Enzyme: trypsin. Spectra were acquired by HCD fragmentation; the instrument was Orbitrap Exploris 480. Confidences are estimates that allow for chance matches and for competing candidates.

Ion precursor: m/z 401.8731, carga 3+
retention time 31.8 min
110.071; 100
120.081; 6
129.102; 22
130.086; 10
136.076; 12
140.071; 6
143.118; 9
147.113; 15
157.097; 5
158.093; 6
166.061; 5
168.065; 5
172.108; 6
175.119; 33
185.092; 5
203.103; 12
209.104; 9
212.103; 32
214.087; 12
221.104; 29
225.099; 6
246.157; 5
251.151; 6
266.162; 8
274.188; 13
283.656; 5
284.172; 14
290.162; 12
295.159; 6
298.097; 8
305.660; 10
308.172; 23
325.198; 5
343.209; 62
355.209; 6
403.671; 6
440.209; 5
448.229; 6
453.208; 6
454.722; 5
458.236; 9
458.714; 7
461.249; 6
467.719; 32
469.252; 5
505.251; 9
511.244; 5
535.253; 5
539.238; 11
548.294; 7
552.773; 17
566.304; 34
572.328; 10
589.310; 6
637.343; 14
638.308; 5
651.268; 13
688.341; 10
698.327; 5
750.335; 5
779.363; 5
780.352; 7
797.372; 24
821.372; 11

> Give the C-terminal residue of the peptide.
Lysine, K.

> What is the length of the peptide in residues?
Length: 11 residues.

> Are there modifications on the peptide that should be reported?
Yes, the peptide is modified: carbamidomethylation on C5.

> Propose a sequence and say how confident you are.
VGLHC[+57.0215]APNAHK
Reliability: 0.99
Lower-ranked matches: none in contention

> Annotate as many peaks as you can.
110.071	H immonium
129.102	a2
130.086	y1-NH3
147.113	y1
157.097	b2
266.162	y2-H2O
283.656	y5²⁺
284.172	y2
308.172	int(GLH)
355.209	y3
467.719	y8²⁺
469.252	y4
552.773	y10²⁺
566.304	y5
637.343	y6
638.308	b6
780.352	y7-NH3
797.372	y7

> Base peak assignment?
Identity of m/z 110.071: H immonium - the immonium ion of histidine.

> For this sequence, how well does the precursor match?
That is an error of -0.3 ppm, since the calculated m/z is 401.8732.

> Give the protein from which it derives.
cysteine desulfurase (GQ588_13100, A0A857DJI3), residues 339 to 349.